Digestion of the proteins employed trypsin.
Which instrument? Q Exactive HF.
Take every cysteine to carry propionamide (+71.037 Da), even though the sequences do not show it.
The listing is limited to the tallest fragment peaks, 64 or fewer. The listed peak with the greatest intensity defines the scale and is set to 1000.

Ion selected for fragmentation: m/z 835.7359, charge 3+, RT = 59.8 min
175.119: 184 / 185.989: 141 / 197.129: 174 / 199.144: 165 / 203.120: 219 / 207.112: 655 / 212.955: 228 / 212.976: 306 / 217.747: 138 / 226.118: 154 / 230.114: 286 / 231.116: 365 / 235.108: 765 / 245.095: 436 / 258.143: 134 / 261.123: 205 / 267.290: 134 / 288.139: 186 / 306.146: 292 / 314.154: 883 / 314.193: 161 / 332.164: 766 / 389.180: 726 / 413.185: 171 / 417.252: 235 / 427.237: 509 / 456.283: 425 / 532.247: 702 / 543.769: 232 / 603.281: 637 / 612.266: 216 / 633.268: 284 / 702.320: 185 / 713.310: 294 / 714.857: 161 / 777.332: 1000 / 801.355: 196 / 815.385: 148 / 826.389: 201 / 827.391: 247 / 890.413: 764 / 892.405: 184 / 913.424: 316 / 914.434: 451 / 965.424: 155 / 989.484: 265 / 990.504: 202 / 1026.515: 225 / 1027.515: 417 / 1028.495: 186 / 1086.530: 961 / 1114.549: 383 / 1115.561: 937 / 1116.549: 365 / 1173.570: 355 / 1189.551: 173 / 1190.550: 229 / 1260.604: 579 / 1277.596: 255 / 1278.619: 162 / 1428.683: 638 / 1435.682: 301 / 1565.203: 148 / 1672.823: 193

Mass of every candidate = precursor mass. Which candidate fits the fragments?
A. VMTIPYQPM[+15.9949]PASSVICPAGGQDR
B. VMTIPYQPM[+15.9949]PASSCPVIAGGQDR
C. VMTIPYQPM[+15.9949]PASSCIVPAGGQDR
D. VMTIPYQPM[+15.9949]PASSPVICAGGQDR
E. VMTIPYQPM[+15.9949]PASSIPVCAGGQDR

Option D, VMTIPYQPM[+15.9949]PASSPVICAGGQDR.

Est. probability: 99%
Peak labels: 175.12 (y1), 197.13 (internal PV), 203.12 (a2), 226.12 (internal QP), 231.12 (b2), 245.10 (internal PM[+15.9949]), 261.12 (internal PY), 288.14 (internal IC), 314.15 (b3-H2O), 332.16 (b3), 389.18 (internal PYQ), 413.19 (internal PM[+15.9949]PA), 427.24 (b4-H2O), 532.25 (y5), 543.77 (y10++), 603.28 (y6), 633.27 (internal PYQPM[+15.9949]), 714.86 (y14++), 777.33 (y7), 890.41 (y8), 892.41 (y17-NH3++), 989.48 (y9), 1086.53 (y10), 1173.57 (y11), 1260.60 (y12), 1428.68 (y14)